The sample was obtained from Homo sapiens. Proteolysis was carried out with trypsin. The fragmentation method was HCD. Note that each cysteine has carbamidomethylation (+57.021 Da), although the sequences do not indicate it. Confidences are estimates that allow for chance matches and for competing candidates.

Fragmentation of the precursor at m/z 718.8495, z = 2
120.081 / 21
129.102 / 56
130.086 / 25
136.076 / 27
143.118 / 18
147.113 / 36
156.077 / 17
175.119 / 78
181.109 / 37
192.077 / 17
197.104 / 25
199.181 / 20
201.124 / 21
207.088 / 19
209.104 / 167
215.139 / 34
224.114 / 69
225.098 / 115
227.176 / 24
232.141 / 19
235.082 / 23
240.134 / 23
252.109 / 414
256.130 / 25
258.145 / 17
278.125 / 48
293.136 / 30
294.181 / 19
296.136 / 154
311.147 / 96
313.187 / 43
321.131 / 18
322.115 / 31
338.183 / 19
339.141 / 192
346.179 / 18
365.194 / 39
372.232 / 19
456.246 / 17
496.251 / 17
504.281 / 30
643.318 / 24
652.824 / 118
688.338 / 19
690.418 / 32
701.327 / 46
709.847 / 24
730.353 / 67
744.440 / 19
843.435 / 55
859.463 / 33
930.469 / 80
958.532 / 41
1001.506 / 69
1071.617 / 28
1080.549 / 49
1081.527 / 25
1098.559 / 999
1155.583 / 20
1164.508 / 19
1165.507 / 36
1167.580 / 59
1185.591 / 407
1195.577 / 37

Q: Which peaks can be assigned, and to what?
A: 175.119 -> y1 +R | 338.183 -> y2 +Y | 496.251 -> y4 +AS | 643.318 -> y5 +F | 730.353 -> y6 +S | 843.435 -> y7 +L | 930.469 -> y8 +S | 1001.506 -> y9 +A | 1098.559 -> y10 +P | 1185.591 -> y11 +S | 252.109 -> b2 +(+43.01)-AH | 339.141 -> b3 +S | 1080.549 -> y10-18 | 1167.580 -> y11-18 | 652.824 -> y12-18^2+ | 321.131 -> b3-18 | 224.114 -> a2 | 311.147 -> a3 | 709.847 -> precursor-18^2+ | 197.104 -> internal HS-28 | 201.124 -> internal SL | 207.088 -> internal HS-18 | 225.098 -> internal HS | 256.130 -> internal SPA | 456.246 -> internal PASLS | 120.081 -> immonium F | 136.076 -> immonium Y

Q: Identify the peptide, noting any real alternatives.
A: (+43.01)-AHSPASLSFASYR [near certain, 99%]